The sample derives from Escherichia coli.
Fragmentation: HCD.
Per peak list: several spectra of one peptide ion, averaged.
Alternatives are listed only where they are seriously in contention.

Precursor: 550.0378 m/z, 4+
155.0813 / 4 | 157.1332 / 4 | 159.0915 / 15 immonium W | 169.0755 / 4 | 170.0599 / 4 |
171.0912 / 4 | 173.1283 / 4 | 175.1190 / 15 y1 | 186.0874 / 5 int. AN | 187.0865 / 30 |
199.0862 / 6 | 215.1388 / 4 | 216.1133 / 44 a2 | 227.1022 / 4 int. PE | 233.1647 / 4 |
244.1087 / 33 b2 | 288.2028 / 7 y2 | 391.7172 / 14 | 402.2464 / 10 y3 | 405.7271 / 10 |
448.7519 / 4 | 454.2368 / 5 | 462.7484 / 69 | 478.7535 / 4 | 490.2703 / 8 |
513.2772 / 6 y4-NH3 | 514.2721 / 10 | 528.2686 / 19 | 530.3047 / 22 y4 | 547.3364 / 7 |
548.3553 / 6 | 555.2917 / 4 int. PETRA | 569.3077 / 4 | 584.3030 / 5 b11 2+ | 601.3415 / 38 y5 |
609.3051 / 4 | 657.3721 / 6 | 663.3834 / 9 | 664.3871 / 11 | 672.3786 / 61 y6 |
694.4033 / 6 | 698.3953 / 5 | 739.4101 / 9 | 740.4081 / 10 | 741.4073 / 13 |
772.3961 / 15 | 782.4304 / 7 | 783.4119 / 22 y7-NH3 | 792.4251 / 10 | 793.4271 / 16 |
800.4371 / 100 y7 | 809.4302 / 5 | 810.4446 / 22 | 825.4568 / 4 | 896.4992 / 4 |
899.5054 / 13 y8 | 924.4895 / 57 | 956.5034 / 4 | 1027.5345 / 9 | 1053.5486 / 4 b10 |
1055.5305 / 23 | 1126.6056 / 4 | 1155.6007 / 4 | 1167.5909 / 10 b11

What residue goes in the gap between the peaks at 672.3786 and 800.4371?
Taking the difference yields 128.0585, in agreement with glutamine (Q), residue mass 128.0586.

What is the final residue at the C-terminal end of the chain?
Arginine, symbol R.

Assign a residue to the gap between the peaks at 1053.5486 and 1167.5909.
Gap: 114.0423 | Match: asparagine (N) | Residue mass: 114.0429

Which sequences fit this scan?
* GWPETRAALANMVQAAQNLR - 0.99

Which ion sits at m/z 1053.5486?
m/z 1053.5486 is assigned as b10, that is, the first 10 residues (GWPETRAALA), charge 1+.

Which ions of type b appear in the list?
b2, b10 and b11.

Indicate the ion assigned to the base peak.
Assignment for m/z 800.4371: y7, i.e. the last 7 residues (QAAQNLR), charge 1+.